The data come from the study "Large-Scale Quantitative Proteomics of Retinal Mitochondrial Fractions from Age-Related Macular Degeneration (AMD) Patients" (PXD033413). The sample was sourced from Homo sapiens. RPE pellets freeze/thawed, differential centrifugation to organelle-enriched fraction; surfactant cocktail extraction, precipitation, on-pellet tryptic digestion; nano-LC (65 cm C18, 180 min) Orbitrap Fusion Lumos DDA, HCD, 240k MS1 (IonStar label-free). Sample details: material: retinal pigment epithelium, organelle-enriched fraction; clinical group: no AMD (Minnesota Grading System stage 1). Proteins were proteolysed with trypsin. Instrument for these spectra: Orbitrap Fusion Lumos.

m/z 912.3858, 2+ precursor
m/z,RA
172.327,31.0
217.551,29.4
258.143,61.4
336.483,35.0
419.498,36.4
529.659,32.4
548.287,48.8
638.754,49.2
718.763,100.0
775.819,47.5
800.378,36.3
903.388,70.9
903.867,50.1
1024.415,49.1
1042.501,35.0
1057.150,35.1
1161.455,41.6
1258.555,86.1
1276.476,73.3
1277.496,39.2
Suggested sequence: C[+39.9949]PSTHSEELHDC[+57.0215]IQK (0.35)
Neutral mass: 1822.757 Da
Fragment assignments:
548.287 → y4
800.378 → y6
1042.501 → y8
1258.555 → y10
1024.415 → b9
1161.455 → b10
1276.476 → b11
638.754 → b11^2
718.763 → b12^2
258.143 → y2-17
903.388 → precursor-18^2
903.867 → precursor-17^2